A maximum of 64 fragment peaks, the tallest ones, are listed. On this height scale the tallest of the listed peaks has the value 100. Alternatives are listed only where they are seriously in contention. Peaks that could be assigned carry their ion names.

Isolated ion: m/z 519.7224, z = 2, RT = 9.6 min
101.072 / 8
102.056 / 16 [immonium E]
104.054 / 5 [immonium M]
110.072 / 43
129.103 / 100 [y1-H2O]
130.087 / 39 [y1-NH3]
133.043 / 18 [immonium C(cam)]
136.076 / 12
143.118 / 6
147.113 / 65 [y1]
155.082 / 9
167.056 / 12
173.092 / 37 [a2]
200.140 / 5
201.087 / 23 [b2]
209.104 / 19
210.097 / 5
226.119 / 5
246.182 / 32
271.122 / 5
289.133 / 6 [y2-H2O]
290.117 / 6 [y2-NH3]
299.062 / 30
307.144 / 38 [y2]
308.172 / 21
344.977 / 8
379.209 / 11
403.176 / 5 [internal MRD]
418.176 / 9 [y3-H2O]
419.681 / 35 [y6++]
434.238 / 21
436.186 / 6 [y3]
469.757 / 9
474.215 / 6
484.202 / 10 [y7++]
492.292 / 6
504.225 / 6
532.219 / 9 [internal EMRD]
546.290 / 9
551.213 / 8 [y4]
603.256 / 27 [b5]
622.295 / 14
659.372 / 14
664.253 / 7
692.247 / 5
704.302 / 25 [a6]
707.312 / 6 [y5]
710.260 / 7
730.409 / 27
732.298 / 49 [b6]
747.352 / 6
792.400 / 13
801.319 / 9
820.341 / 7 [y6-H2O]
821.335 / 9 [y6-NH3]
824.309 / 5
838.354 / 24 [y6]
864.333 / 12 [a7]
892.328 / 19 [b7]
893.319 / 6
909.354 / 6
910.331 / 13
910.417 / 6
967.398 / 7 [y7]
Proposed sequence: AEMRDEC(cam)K (secure, 99%)
Modifications: carbamidomethylation on C7; Chemical formula: C39H67N13O16S2; Monoisotopic mass: 1037.4270 Da; Error: +3.1 ppm; Share of listed intensity explained: 59%; Cleavages seen: 7 of 7; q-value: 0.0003; Observed mass: 1037.430 Da; Cleavage: one end was not made by the enzyme; Residues the ladder does not order: none

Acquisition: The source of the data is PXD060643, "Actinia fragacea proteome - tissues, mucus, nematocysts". Source species: Actinia fragacea. The digesting enzyme was trypsin. Recorded with HCD fragmentation (instrument: Q Exactive HF).